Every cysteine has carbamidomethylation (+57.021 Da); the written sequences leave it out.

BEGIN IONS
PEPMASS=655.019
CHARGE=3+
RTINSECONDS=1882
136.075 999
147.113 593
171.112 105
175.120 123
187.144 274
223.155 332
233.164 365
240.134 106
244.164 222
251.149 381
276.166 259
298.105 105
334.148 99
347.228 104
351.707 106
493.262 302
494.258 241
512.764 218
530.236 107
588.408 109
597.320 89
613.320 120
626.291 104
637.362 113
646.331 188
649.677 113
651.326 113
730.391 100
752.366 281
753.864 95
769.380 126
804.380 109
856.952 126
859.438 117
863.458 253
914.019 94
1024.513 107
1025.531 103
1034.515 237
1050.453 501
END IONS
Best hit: HLDKHVEQICDKITVK, probability 0.99
Formula: C85H143N25O26S
Intensity explained: 33%
Source protein: N-alpha-acetyltransferase 15, NatA auxiliary subunit (A0A7M7Q6R8)
Position in protein: 210-225
Organism: Nasonia vitripennis
Precursor neutral mass: 1962.035 Da
Assignments: y_1 147.113, b_2 251.149, a_2 223.155, b_12²⁺ 752.366, y_7 863.458, b_8²⁺ 494.258, y_14²⁺ 856.952, b_5-H2O 613.320, b_7 859.438, y_5 588.408, y_3 347.228, b_6 730.391

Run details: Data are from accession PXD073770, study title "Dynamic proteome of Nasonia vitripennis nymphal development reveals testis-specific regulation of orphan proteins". The sample was prepared from Nasonia vitripennis. Protease for the digest: trypsin. Data acquired on Q Exactive HF.